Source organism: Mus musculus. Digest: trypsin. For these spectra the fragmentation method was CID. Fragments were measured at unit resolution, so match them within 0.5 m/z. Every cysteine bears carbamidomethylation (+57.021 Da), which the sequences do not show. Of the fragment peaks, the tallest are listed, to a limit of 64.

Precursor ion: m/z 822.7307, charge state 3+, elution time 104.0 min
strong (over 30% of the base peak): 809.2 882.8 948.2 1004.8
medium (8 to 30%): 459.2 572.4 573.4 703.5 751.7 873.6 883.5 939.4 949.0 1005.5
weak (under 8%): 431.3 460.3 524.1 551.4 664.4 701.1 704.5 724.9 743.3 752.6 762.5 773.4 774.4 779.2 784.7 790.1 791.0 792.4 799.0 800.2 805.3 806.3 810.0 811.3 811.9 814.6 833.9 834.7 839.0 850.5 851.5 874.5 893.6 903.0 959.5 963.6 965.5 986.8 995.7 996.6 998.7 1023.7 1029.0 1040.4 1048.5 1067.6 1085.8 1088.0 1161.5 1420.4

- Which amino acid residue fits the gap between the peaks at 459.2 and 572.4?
  A residue mass of 113.1, that of leucine or isoleucine (L/I), matches the observed gap of 113.2.

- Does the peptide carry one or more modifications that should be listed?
  Yep: cyclisation to pyroglutamate on the N-terminus and phosphorylation on S17.

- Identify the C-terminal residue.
  The residue is arginine (R).

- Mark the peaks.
  - y8, 959.5
- y12 2+, 701.1
- y13 2+ +T, 751.7
- y14 2+ +D, 809.2
- y15 2+ +F, 882.8
- y16 2+ +M, 948.2
- y17 2+ +L, 1004.8
- b4, 459.2
- b5 +L, 572.4
- b6 +M, 703.5
- b7 +F, 850.5
- y15-H2O 2+, 873.6
- b4 13C, 460.3
- b5 13C, 573.4
- b6 13C, 704.5

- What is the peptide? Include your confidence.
  [-17.0265]-QALYLMFDTPQESPVKS[+79.9663]PPVR
Estimated probability: 85%
Next best: [-17.0265]-QALYLMFDTPQES[+79.9663]PVKSPPVR (10%)

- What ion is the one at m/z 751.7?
  The ion y13 2+ gives the peak at m/z 751.7; it corresponds to the last 13 residues (TPQESPVKSPPVR), charge 2+.

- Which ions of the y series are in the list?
  y8, y12, y13, y14, y15, y16 and y17.